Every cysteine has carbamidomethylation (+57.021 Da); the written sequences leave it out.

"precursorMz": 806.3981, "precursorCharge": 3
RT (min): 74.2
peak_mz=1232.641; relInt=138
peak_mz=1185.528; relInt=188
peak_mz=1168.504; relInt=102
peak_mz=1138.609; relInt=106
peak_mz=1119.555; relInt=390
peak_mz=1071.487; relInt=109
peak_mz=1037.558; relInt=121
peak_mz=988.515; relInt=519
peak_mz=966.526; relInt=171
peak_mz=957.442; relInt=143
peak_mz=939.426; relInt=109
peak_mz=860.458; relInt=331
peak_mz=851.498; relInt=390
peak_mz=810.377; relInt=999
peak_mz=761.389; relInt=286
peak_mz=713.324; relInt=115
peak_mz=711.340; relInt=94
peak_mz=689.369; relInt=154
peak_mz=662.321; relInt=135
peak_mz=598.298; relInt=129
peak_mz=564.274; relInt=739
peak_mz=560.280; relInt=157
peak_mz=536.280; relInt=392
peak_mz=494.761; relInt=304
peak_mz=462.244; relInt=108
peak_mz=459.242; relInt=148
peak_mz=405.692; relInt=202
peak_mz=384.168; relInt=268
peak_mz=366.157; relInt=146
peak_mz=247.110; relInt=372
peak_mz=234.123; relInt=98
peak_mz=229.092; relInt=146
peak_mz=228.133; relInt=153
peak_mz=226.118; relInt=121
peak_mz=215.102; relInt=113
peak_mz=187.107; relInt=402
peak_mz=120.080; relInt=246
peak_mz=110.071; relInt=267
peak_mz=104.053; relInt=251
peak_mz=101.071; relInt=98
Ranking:
#1 ADLPQHVVQMLNNFPDTLHPM, near certain, 99%
Chemical formula: C107H165N29O31S2
Intensity explained: 78%
Bond coverage: 13 of 20
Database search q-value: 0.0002
Observed mass: 2416.172 Da
Termini: one end was not made by the enzyme
Ion assignments: 101.07 (imm(Q)), 104.05 (imm(M)), 110.07 (imm(H)), 120.08 (imm(F)), 226.12 (internal PQ), 228.13 (internal VQ), 229.09 (internal NN), 247.11 (y2+), 366.16 (y3-H2O+), 384.17 (y3+), 405.69 (y7++), 462.24 (internal PQHV), 494.76 (b9++), 560.28 (b10++), 564.27 (internal PDTLH), 598.30 (y5+), 662.32 (b6+), 689.37 (internal PQHVVQ), 713.32 (y6+), 761.39 (b7+), 810.38 (y7+), 860.46 (b8+), 939.43 (y8-H2O+), 957.44 (y8+), 988.52 (b9+), 1071.49 (y9+), 1119.56 (b10+), 1168.50 (y10-NH3+), 1185.53 (y10+), 1232.64 (b11+)

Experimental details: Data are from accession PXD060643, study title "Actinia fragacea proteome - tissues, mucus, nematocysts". Derived from Actinia fragacea. Sample conditions: extract: SDT buffer protein extract, trypsin digest. Protease used: trypsin. Spectra were acquired on Q Exactive HF.